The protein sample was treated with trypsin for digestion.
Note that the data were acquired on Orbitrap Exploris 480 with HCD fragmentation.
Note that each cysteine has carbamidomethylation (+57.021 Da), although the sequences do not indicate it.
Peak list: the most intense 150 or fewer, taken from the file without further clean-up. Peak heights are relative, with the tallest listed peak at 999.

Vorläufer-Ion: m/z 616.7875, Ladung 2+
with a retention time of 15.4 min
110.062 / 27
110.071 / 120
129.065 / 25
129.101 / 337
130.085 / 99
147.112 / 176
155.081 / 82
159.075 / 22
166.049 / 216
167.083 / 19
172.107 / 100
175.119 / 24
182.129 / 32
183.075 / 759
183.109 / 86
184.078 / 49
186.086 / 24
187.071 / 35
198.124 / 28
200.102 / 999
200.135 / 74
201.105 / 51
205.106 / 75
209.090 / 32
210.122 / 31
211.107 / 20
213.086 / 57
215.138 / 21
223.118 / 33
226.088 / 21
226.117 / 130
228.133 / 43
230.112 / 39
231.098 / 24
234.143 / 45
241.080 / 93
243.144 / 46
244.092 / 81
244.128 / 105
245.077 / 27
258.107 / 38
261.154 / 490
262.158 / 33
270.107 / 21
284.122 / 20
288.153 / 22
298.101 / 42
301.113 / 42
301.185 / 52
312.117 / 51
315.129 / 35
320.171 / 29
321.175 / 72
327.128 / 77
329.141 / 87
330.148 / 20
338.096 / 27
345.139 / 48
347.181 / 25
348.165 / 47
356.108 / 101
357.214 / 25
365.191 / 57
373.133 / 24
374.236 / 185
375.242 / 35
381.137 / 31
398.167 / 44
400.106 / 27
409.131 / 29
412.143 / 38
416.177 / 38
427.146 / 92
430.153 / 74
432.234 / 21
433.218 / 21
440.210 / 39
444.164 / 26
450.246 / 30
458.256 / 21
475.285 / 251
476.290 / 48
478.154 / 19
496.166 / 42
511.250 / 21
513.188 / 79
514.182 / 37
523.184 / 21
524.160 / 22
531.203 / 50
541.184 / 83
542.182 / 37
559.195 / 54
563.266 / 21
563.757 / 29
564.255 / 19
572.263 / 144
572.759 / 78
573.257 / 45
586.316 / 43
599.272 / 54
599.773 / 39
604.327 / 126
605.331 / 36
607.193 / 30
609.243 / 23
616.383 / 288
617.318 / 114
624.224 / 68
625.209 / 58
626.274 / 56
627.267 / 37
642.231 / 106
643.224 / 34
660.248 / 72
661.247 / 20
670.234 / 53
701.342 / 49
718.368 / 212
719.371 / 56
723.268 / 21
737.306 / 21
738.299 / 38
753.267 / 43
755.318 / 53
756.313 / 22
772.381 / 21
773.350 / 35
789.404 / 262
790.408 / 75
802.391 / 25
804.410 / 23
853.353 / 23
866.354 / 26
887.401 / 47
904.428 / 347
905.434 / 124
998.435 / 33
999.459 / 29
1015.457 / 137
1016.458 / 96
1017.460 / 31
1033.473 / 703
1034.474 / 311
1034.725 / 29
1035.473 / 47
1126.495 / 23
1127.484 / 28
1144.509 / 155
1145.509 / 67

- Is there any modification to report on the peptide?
  Nope.

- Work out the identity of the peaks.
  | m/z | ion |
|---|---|
| 200.102 | b2 |
| 183.075 | b2-NH3 |
| 1033.473 | y9 |
| 261.154 | y2 |
| 904.428 | y8 |
| 129.101 | y1-H2O |
| 1034.474 | y9 M+1 |
| 789.404 | y7 |
| 475.285 | y4 |
| 718.368 | y6 |
| 374.236 | y3 |
| 147.112 | y1 |
| 1144.509 | y10-NH3 |
| 572.263 | y10-H2O++ |
| 1015.457 | y9-H2O |
| 604.327 | y5 |
| 905.434 | y8 M+1 |
| 244.128 | y2-NH3 |
| 172.107 | a2 |
| 130.085 | y1-NH3 |
| 1016.458 | y9-H2O M+1 |
| 427.146 | b4-NH3 |
| 329.141 | b3 |
| 244.092 | internal NE |
| 327.128 | internal NET-H2O |
| 790.408 | y7 M+1 |
| 430.153 | internal EDAN |
| 1145.509 | y10-NH3 M+1 |
| 213.086 | internal ET-H2O |
| 719.371 | y6 M+1 |
| 201.105 | b2 M+1 |
| 312.117 | b3-NH3 |
| 701.342 | y6-NH3 |
| 184.078 | b2-NH3 M+1 |
| 345.139 | internal NET |
| 476.290 | y4 M+1 |
| 1035.473 | y9 M+2 |
| 887.401 | y8-NH3 |
| 243.144 | y2-H2O |
| 586.316 | y5-H2O |
| 228.133 | internal IN |
| 301.113 | internal DAN |
| 230.112 | internal QE-CO |
| 416.177 | internal ANET |
| 258.107 | internal QE |
| 605.331 | y5 M+1 |
| 315.129 | internal ANE |
| 187.071 | internal DA |
| 375.242 | y3 M+1 |
| 262.158 | y2 M+1 |
| 1017.460 | y9-H2O M+2 |
| 245.077 | internal ED |
| 357.214 | y3-NH3 |
| 231.098 | internal ET |
| 186.086 | internal AN |
| 373.133 | internal QED |
| 159.075 | internal DA-CO |
| 458.256 | y4-NH3 |
| 215.138 | internal TI |
| 772.381 | y7-NH3 |

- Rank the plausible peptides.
  * AQEDANETINK (prob. 0.99)